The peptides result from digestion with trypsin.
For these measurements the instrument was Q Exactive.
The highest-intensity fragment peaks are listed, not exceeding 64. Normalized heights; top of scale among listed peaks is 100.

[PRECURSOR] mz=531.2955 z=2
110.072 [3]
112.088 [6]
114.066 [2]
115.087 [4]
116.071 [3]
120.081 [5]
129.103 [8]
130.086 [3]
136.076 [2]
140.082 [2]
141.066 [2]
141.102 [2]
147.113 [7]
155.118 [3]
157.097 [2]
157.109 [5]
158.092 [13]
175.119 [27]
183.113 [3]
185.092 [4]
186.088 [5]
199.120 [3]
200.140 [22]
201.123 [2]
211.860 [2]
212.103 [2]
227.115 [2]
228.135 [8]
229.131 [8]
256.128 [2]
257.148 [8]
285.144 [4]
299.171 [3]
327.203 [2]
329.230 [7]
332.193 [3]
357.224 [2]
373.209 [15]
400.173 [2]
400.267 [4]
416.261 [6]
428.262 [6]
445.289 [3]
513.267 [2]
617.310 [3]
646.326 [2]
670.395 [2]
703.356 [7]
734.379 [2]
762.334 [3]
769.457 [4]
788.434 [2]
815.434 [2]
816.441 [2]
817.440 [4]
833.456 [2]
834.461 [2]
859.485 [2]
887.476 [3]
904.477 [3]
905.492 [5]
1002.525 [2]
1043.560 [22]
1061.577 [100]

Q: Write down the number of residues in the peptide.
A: Its length is 9 residues.

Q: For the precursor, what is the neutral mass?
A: Multiplying (m/z − 1.00728) by 2 gives a neutral mass of 1060.576 Da.

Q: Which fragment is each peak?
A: 175.119: y_1 +R; 416.261: y_4 +GIA; 905.492: y_8; 357.224: b_3 +RSI; 428.262: b_4 +A; 646.326: b_5 +W[Dioxidation]; 703.356: b_6 +G; 816.441: b_7 +I; 887.476: b_8 +A; 157.109: y_1-H2O; 158.092: y_1-NH3; 229.131: y_2-NH3; 617.310: y_5-NH3; 227.115: b_2-NH3; 329.230: a_3; 400.267: a_4; 859.485: a_8; 112.088: imm R-NH3

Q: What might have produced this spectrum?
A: RSIAW[Dioxidation]GIAR (good)

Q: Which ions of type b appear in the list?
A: b3, b4, b5, b6, b7 and b8.